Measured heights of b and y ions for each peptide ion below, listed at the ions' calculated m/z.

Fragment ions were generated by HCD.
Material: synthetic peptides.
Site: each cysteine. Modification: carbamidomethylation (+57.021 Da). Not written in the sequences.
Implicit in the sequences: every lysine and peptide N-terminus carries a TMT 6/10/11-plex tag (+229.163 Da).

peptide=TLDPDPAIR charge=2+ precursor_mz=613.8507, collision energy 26
> 175.119=30 [y1]
> 331.218=10 [b1]
> 444.302=10 [b2]
> 456.293=1000 [y4]
> 559.329=480 [b3]
> 668.373=350 [y6]
> 771.409=730 [b5]
> 939.498=10 [b7]
> 1052.583=20 [b8]

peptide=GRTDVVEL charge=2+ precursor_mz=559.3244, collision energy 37
> 132.102=60 [y1]
> 261.145=20 [y2]
> 330.187=1000 [b4²⁺]
> 379.722=200 [b5²⁺]
> 429.256=170 [b6²⁺]
> 493.777=330 [b7²⁺]
> 659.367=80 [b4]
> 758.436=50 [b5]
> 857.504=40 [b6]
> 986.547=20 [b7]

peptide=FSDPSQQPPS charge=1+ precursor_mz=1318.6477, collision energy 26
> 300.155=50 [y3]
> 377.239=20 [b1]
> 464.271=10 [b2]
> 579.298=370 [b3]
> 740.357=70 [y7]
> 763.382=30 [b5]
> 891.441=180 [b6]
> 1019.500=1000 [b7]
> 1116.552=60 [b8]

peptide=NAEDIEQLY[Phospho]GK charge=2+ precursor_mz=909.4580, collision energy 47
> 344.213=670 [b1]
> 376.276=180 [y1]
> 415.250=250 [b2]
> 433.297=270 [y2]
> 544.293=220 [b3]
> 659.320=1000 [b4]
> 676.327=90 [y3]
> 772.404=120 [b5]
> 789.411=30 [y4]
> 901.446=160 [b6]
> 1029.505=70 [b7]

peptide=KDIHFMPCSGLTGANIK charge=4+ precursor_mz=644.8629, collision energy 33
> 302.205=22 [y3²⁺]
> 351.731=67 [b2²⁺]
> 367.227=67 [b5³⁺]
> 376.276=1000 [y1]
> 410.907=67 [b6³⁺]
> 416.758=44 [y6²⁺]
> 443.258=22 [b7³⁺]
> 476.803=200 [b4²⁺]
> 489.360=355 [y2]
> 496.602=89 [b8³⁺]
> 525.612=44 [b9³⁺]
> 544.619=200 [b10³⁺]
> 550.337=378 [b5²⁺]
> 582.314=44 [b11³⁺]
> 603.403=489 [y3]
> 615.857=978 [b6²⁺]
> 615.997=89 [b12³⁺]
> 635.004=111 [b13³⁺]
> 658.683=22 [b14³⁺]
> 664.383=44 [b7²⁺]
> 674.440=156 [y4]
> 702.455=67 [b2]
> 731.461=355 [y5]
> 734.392=44 [b16³⁺]
> 744.399=133 [b8²⁺]
> 787.915=67 [b9²⁺]
> 816.426=622 [b10²⁺]
> 832.509=200 [y6]
> 872.968=222 [b11²⁺]
> 923.491=22 [b12²⁺]
> 952.002=44 [b13²⁺]
> 987.521=44 [b14²⁺]
> 1044.542=44 [b15²⁺]
> 1099.666=44 [b5]
> 1230.707=89 [b6]

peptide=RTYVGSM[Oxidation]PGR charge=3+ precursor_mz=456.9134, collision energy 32
> 165.100=104 [y3²⁺]
> 175.119=646 [y1]
> 193.639=146 [b1²⁺]
> 232.140=42 [y2]
> 244.163=250 [b2²⁺]
> 325.695=229 [b3²⁺]
> 329.193=1000 [y3]
> 375.229=188 [b4²⁺]
> 386.271=42 [b1]
> 403.740=208 [b5²⁺]
> 447.256=958 [b6²⁺]
> 476.229=125 [y4]
> 520.773=771 [b7²⁺]
> 563.261=125 [y5]
> 597.811=271 [b9²⁺]
> 620.282=625 [y6]
> 650.382=83 [b3]
> 719.350=104 [y7]
> 749.451=83 [b4]
> 806.472=62 [b5]
> 882.414=62 [y8]
> 893.504=188 [b6]
> 1040.540=62 [b7]

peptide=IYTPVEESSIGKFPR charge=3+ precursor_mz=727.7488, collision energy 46
> 175.119=550 [y1]
> 272.172=270 [y2]
> 343.254=1000 [b1]
> 419.240=110 [y3]
> 506.318=700 [b2]
> 517.321=40 [y7²⁺]
> 560.837=90 [y8²⁺]
> 607.365=930 [b3]
> 625.359=50 [y9²⁺]
> 689.880=40 [y10²⁺]
> 739.414=60 [y11²⁺]
> 787.941=100 [y12²⁺]
> 803.486=160 [b5]
> 833.519=160 [y5]
> 932.529=160 [b6]
> 1120.668=110 [y8]
> 1249.710=110 [y9]
> 1378.753=120 [y10]
> 1477.821=60 [y11]
> 1574.874=70 [y12]